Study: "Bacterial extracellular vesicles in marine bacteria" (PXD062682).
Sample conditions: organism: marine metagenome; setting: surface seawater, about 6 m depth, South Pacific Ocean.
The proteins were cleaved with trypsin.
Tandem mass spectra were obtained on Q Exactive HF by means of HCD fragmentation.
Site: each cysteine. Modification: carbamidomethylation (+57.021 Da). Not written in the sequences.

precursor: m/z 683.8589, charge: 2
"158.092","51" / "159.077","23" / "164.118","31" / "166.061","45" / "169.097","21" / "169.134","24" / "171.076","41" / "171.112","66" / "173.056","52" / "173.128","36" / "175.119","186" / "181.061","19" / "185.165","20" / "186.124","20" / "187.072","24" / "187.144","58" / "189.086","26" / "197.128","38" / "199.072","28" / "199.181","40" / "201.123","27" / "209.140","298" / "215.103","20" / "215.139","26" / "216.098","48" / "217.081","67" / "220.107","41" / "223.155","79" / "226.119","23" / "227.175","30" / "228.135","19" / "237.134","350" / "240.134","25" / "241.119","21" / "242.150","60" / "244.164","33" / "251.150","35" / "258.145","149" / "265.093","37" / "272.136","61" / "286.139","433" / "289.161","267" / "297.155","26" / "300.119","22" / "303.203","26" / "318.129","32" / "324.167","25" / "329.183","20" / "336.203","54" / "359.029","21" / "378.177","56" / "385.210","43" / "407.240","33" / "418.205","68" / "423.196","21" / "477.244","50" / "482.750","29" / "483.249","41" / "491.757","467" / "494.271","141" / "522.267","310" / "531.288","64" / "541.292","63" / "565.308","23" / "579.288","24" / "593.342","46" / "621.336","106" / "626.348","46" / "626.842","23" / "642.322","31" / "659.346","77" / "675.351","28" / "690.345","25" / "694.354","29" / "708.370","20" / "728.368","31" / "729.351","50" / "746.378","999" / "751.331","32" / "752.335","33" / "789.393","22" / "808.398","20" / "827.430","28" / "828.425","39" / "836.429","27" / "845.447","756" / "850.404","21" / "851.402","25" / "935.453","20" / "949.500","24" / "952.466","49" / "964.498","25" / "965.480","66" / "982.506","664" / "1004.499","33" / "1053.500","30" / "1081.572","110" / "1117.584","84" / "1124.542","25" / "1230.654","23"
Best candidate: DGLVHVSQIENR
Chance of being right: 0.99
Modifications: none; Calculated monoisotopic mass: 1365.7001 Da; Error: +2.3 ppm; Neutral mass: 1365.703 Da; Residues the ladder does not order: none
Fragment ions: y1-NH3 at 158.092; int. GL at 171.112; b2 at 173.056; y1 at 175.119; int. VH-CO at 209.140; int. SQ at 216.098; int. VH at 237.134; int. QI at 242.150; a3 at 258.145; y2-NH3 at 272.136; b3 at 286.139; y2 at 289.161; int. HVS at 324.167; int. SQI at 329.183; int. VHV at 336.203; b4 at 385.210; int. GLVH at 407.240; y3 at 418.205; y8-H2O++ at 482.750; y8++ at 491.757; a5 at 494.271; b5 at 522.267; y4 at 531.288; y9++ at 541.292; a6 at 593.342; b6 at 621.336; y11++ at 626.348; y5-NH3 at 642.322; y5 at 659.346; parent-NH3++ at 675.351; b7 at 708.370; y6-H2O at 728.368; y6-NH3 at 729.351; y6 at 746.378; y7-H2O at 827.430; y7-NH3 at 828.425; b8 at 836.429; y7 at 845.447; y8-H2O at 964.498; y8-NH3 at 965.480; y8 at 982.506; y9 at 1081.572